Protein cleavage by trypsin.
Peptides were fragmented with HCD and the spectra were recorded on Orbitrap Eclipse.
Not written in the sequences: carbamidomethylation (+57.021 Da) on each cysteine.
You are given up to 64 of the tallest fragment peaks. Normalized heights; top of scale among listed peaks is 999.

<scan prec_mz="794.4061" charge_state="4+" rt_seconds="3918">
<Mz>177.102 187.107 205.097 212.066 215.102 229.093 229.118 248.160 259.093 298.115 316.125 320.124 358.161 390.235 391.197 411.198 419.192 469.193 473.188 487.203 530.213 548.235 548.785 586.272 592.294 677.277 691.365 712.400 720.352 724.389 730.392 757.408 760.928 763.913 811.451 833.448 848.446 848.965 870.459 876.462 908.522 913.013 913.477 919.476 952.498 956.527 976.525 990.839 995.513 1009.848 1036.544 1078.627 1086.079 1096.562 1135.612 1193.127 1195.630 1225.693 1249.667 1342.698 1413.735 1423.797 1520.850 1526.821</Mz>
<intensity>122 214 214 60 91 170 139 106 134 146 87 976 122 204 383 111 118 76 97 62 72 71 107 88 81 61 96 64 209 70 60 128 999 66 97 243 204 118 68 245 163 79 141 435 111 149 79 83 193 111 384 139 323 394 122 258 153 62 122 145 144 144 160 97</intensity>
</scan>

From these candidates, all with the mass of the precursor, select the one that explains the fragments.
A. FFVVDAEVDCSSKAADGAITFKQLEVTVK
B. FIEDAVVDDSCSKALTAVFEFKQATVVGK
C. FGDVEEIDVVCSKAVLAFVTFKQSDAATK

FGDVEEIDVVCSKAVLAFVTFKQSDAATK, labeled C. Counting the matched b and y ions gives 1 for A, 5 for B and 35 for C.

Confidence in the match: confident
Matched peaks: 177.10 a2; 187.11 y4-NH3 2+; 205.10 b2; 215.10 internal DV; 229.12 internal VE; 248.16 y2; 259.09 internal EE; 320.12 b3; 358.16 internal VEE; 390.24 y4; 391.20 a4; 419.19 b4; 473.19 internal DVEE; 487.20 internal EEID; 548.24 b5; 548.79 y10 2+; 592.29 y6; 677.28 b6; 691.37 y19 3+; 720.35 y7; 724.39 y20 3+; 757.41 y21 3+; 763.91 y14 2+; 833.45 y23 3+; 848.45 y8; 848.97 y16 2+; 876.46 y24 3+; 913.01 y17 2+; 919.48 y25 3+; 952.50 y26 3+; 956.53 y18 2+; 990.84 y27 3+; 995.51 y9; 1009.85 y28 3+; 1036.54 y19 2+; 1086.08 y20 2+; 1096.56 y10; 1135.61 y21 2+; 1193.13 y22 2+; 1195.63 y11; 1249.67 y23 2+; 1342.70 y12; 1413.74 y13; 1526.82 y14